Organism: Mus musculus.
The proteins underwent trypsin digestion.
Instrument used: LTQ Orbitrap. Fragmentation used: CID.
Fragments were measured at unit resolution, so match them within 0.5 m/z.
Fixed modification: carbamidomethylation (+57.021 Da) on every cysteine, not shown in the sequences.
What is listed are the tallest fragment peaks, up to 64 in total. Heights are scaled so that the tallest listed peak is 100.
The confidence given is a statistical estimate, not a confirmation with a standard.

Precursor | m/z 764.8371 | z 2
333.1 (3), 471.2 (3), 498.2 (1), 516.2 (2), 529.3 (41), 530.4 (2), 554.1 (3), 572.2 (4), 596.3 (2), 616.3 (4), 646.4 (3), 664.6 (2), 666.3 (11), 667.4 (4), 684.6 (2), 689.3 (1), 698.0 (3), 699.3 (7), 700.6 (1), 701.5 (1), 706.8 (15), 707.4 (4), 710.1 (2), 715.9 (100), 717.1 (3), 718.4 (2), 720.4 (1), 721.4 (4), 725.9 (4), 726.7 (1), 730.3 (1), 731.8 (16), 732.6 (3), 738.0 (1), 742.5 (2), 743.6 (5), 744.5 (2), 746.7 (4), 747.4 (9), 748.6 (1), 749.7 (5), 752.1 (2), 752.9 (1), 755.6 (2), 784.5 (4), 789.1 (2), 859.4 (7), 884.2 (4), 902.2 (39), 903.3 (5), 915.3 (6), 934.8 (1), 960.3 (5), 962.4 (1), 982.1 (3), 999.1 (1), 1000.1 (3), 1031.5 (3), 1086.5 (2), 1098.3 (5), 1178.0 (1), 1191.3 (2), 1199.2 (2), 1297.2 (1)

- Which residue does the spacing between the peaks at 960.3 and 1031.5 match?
  It works out to 71.2, which fits alanine (A) (residue mass 71.0).

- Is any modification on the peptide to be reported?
  Yes. To report: phosphorylation on S2.

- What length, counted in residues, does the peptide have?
  Its length is 14 residues.

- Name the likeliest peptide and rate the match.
  1) GS[+79.9663]LCATCGLPVTGR - 0.99

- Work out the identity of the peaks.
  parent-98^2+ 715.9
y5 529.3
b9-98 902.2
y7 699.3
y8 859.4
y9 960.3
b11-98 1098.3
b9-98 isotope 903.3
b6-98 572.2
b5-98 471.2
y3 333.1
y10 1031.5
b9 1000.1
y11^2+ 596.3
y5 isotope 530.4

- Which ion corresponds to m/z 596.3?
  The annotation at m/z 596.3 is y11^2+, which stands for the last 11 residues (CATCGLPVTGR), charge 2+.

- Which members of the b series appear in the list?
  b9.

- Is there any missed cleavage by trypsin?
  The peptide contains none.